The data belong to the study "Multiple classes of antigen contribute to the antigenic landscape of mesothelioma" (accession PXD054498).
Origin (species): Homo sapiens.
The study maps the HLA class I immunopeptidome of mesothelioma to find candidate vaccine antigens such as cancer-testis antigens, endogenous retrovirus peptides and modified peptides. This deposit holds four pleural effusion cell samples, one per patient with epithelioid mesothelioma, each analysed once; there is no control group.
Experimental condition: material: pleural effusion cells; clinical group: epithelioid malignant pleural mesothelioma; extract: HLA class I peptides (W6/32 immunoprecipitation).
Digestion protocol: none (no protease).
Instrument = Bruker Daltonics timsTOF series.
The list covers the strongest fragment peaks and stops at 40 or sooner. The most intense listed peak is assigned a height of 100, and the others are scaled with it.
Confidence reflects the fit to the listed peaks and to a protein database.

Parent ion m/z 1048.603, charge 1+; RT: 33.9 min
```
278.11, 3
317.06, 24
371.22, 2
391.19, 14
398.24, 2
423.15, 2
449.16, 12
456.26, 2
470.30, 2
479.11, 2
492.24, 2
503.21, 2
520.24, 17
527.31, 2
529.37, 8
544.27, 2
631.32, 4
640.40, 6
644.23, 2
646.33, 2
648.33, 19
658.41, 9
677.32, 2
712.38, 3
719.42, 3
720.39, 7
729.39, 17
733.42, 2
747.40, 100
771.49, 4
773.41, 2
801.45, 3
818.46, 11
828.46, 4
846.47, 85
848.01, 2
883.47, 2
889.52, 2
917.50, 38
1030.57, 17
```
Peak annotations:
529.37	y5+
658.41	y6+
771.49	y7+
278.11	b2+
391.19	b3+
520.24	b4+
648.33	b5+
747.40	b6+
846.47	b7+
917.50	b8+
640.40	y6-H2O+
503.21	b4-NH3+
729.39	b6-H2O+
828.46	b7-H2O+
492.24	a4+
818.46	a7+
889.52	a8+
371.22	int IEK
470.30	int IEKV
Likeliest peptide: NYIEKVVAI (prob. 0.99)
Formula: C49H81N11O14
Calculated mass: 1047.5964 Da
Explained intensity: 78%
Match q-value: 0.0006
Source protein: Abl interactor 1 (ABI1, Q8IZP0)
Protein's organism: Homo sapiens
Stretches of unproven order: N1-Y2